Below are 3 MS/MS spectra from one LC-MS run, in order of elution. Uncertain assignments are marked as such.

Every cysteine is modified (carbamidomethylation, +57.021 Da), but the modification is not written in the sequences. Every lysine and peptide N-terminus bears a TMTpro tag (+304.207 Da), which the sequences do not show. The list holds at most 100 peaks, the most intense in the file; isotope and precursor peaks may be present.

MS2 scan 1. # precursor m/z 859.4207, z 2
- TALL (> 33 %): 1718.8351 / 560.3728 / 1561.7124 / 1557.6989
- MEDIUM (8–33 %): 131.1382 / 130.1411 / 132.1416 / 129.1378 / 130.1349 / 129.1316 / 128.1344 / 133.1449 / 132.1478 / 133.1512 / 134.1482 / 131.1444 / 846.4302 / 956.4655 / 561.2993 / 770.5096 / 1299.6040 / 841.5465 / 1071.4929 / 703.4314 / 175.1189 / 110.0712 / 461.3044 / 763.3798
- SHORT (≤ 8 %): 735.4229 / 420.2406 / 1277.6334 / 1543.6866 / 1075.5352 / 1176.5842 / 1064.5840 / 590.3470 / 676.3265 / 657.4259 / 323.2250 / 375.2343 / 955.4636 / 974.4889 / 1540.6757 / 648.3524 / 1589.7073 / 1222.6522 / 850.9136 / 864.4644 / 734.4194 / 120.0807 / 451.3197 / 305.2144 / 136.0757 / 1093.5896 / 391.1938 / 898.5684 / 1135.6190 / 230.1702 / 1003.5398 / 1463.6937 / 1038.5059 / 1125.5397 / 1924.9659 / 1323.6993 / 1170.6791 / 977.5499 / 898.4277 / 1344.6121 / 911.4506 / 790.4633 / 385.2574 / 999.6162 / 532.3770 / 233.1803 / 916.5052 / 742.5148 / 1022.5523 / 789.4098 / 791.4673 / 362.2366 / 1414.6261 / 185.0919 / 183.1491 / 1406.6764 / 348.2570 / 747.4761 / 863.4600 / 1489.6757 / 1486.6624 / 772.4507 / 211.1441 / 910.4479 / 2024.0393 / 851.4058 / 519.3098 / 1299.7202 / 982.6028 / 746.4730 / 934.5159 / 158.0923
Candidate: DLDDFQSW[+31.9898]LSR (confidence 0.40); or another sequence or form (confidence 0.60)
Measured neutral mass: 1716.827 Da
Marked peaks:
mz,ion
120.0807,imm. F
128.1344,tag reporter
129.1316,tag reporter
129.1378,tag reporter
130.1349,tag reporter
130.1411,tag reporter
131.1382,tag reporter
131.1444,tag reporter
132.1416,tag reporter
132.1478,tag reporter
133.1449,tag reporter
133.1512,tag reporter
134.1482,tag reporter
158.0923,y1-NH3
175.1189,y1
305.2144,intact tag
375.2343,y3
420.2406,b1
648.3524,b3
763.3798,b4
850.9136,precursor-NH3++
910.4479,b5
955.4636,y7
1038.5059,b6
1125.5397,b7

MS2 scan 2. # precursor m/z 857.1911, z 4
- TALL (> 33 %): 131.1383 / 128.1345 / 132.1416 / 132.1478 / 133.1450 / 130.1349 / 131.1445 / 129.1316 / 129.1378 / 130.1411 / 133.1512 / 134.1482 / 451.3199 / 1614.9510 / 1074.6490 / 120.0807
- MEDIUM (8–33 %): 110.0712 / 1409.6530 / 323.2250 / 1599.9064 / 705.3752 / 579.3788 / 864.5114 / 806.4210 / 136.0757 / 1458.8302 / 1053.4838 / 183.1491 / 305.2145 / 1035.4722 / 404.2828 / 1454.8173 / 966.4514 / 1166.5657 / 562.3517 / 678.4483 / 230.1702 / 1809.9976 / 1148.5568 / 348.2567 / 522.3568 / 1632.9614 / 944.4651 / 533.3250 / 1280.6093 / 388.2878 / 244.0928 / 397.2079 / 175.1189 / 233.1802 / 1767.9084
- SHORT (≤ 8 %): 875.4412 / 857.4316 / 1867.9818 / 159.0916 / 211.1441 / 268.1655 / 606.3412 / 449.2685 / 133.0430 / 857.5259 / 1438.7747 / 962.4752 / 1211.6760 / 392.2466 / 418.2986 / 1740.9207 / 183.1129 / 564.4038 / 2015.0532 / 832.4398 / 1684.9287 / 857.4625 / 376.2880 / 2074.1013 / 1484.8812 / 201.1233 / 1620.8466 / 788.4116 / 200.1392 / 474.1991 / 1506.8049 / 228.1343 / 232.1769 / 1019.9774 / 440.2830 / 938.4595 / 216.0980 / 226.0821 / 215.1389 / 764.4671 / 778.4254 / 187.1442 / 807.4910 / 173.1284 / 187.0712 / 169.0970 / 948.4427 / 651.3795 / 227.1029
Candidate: VEGDTCSLNEFTITGSTYAPIGEVQK isolated at M+1 (confidence 0.99)
Matched intensity: 79%
Measured neutral mass: 3424.735 Da (M+1 peak)
Marked peaks:
mz,ion
120.0807,imm. F
128.1345,tag reporter
129.1316,tag reporter
129.1378,tag reporter
130.1349,tag reporter
130.1411,tag reporter
131.1383,tag reporter
131.1445,tag reporter
132.1416,tag reporter
132.1478,tag reporter
133.0430,imm. C(cam)
133.1450,tag reporter
133.1512,tag reporter
134.1482,tag reporter
136.0757,imm. Y
169.0970,internal-AP
173.1284,internal-SL-CO
183.1129,internal-SL-H2O
183.1491,internal-PI-CO
187.0712,internal-EG
187.1442,internal-TI-CO
200.1392,internal-LN-CO
201.1233,internal-SL
211.1441,internal-PI
215.1389,internal-TI
216.0980,internal-NE-CO
226.0821,internal-NE-H2O
228.1343,internal-LN
244.0928,internal-NE
268.1655,internal-PIG
305.2145,intact tag
376.2880,a1
397.2079,internal-PIGE
404.2828,b1
451.3199,y1
533.3250,b2
562.3517,a3
579.3788,y2
678.4483,y3
705.3752,b4
778.4254,a5
788.4116,b5-H2O
806.4210,b5
807.4910,y4
864.5114,y5
938.4595,a6
948.4427,b6-H2O
966.4514,b6
1035.4722,b7-H2O
1053.4838,b7
1074.6490,y7
1148.5568,b8-H2O
1166.5657,b8
1280.6093,b9
1409.6530,b10

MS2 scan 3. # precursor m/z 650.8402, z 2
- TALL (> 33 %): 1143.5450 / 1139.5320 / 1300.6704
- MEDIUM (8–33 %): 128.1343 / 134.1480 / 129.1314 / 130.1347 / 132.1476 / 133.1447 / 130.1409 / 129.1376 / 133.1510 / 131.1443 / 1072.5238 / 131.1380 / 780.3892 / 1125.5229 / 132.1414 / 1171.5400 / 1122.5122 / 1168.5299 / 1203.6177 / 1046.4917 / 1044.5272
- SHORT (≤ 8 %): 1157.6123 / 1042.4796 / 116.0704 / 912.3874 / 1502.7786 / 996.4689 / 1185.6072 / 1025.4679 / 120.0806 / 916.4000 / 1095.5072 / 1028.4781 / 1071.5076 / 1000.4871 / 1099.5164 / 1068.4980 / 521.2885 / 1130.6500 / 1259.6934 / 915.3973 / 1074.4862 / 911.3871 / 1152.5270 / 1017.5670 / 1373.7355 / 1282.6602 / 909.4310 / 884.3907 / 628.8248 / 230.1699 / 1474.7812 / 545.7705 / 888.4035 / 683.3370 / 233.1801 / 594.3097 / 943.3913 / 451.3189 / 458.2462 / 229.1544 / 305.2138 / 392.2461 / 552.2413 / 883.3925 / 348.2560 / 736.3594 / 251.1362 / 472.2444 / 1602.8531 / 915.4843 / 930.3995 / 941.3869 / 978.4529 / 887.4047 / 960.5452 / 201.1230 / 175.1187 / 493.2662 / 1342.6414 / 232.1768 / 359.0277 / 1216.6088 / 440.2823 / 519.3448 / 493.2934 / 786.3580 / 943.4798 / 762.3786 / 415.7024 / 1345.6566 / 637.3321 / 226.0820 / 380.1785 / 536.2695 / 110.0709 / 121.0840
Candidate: SEWTLELP with a sodium ion in place of a proton (+21.982 Da) (unlocalised) (confidence 0.40); or another sequence or form (confidence 0.60)
Measured neutral mass: 1299.666 Da
Marked peaks:
mz,ion
116.0704,y1
128.1343,tag reporter
129.1314,tag reporter
129.1376,tag reporter
130.1347,tag reporter
130.1409,tag reporter
131.1380,tag reporter
131.1443,tag reporter
132.1414,tag reporter
132.1476,tag reporter
133.1447,tag reporter
133.1510,tag reporter
134.1480,tag reporter
229.1544,y2
305.2138,intact tag
380.1785,y3
392.2461,b1
493.2662,y4
493.2934,a2
521.2885,b2
594.3097,y5
762.3786,y6-H2O
780.3892,y6
909.4310,y7
1044.5272,a6
1072.5238,b6
1157.6123,a7
1185.6072,b7
1300.6704,precursor

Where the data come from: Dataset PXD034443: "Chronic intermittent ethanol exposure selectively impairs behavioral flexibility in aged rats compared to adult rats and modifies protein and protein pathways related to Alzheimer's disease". Biological source: Rattus norvegicus. The sample: material: hippocampus; time: aged (70 weeks old at start); tmt mix: ethanol gavage and water gavage rats; fraction: 21. Protein digestion was performed with trypsin. The peptides were measured on Q Exactive HF.